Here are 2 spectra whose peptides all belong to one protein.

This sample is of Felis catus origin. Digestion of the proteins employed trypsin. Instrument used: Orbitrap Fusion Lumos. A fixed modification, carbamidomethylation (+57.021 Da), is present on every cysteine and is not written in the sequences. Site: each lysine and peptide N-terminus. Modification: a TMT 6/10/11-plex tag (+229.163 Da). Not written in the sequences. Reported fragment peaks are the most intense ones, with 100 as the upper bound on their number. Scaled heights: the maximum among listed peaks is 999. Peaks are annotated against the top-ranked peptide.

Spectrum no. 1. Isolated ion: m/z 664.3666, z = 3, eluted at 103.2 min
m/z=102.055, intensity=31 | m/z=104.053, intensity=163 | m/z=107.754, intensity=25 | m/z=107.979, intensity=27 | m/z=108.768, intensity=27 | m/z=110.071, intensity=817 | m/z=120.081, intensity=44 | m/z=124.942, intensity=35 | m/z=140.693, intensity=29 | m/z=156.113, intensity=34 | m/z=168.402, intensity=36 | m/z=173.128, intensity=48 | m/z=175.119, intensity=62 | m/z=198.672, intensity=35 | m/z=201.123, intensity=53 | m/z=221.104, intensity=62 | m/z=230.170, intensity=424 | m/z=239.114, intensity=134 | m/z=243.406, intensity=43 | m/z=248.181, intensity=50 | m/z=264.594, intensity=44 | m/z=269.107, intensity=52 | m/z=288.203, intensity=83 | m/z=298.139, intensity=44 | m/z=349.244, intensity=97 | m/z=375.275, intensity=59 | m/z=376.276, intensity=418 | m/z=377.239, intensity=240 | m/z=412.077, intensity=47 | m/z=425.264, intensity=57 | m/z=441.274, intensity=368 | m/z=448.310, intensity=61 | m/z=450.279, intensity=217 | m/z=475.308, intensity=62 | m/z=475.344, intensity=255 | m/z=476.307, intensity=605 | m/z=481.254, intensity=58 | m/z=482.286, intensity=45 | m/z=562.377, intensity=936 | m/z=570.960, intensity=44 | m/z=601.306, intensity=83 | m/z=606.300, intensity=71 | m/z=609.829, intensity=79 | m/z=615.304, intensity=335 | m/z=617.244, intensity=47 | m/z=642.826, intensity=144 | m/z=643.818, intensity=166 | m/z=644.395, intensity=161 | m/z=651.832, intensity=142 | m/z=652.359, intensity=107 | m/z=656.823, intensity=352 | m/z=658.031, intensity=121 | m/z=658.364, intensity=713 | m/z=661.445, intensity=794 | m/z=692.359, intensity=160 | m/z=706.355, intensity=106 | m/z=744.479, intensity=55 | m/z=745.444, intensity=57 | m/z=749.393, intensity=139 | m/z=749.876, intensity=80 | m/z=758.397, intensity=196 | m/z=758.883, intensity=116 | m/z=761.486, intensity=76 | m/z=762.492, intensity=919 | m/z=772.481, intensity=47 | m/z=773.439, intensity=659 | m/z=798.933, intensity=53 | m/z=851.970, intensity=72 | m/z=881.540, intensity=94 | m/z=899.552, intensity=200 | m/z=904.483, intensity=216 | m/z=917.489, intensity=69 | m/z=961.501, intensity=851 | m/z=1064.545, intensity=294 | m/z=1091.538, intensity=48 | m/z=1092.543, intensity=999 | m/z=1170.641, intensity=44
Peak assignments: {"102.055": "imm E", "104.053": "imm M", "110.071": "imm H", "120.081": "imm F", "173.128": "TV-CO internal", "201.123": "TV internal", "221.104": "HT-H2O internal", "230.170": "whole tag", "239.114": "HT internal", "269.107": "MH internal", "298.139": "PAE internal", "349.244": "a_1", "376.276": "y_1", "377.239": "b_1", "441.274": "y_6-H2O^2", "448.310": "a_2", "450.279": "y_6^2", "475.344": "y_2", "476.307": "b_2", "562.377": "y_3", "606.300": "b_9-H2O^2", "609.829": "y_9^2", "615.304": "b_9^2", "617.244": "PAEMGM internal", "644.395": "b_4", "656.823": "b_10-H2O^2", "658.364": "p-H2O^3", "661.445": "y_4", "706.355": "b_11-H2O^2", "744.479": "y_5-H2O", "745.444": "a_5", "749.393": "y_12-H2O^2", "749.876": "b_12-H2O^2", "758.397": "y_12^2", "758.883": "b_12^2", "762.492": "y_5", "773.439": "b_5", "798.933": "y_13-H2O^2", "881.540": "y_6-H2O", "899.552": "y_6", "904.483": "b_6", "961.501": "b_7", "1064.545": "a_8", "1092.543": "b_8"}
Suggested sequence: FVPAEMGMHTVSVK [0.99]

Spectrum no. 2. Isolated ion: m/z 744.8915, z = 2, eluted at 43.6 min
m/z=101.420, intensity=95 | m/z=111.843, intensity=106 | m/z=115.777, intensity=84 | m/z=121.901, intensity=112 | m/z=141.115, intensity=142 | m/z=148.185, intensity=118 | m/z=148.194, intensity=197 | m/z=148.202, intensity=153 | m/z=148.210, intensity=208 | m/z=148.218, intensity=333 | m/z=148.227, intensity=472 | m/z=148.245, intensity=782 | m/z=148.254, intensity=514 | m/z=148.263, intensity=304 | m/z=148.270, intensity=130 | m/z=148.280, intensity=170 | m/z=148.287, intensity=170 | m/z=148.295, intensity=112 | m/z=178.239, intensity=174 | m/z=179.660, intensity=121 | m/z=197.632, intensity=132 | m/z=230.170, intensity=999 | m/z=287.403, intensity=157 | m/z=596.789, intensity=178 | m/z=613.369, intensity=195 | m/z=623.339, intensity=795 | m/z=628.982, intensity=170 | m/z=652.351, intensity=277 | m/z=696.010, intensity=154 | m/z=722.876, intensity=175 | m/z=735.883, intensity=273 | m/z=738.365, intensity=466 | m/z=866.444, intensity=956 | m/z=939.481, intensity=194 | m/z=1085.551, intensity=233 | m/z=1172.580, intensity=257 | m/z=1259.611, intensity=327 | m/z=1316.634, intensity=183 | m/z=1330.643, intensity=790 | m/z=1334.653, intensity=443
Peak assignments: {"230.170": "whole tag", "623.339": "y_3", "652.351": "b_4", "735.883": "p-H2O^2", "738.365": "y_4", "866.444": "b_6", "1085.551": "y_7", "1172.580": "y_8"}
Suggested sequence: SSFTVDCSK [0.99]

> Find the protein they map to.
Calponin-homology (CH) domain-containing protein (FLNA, A0ABI7VSR4).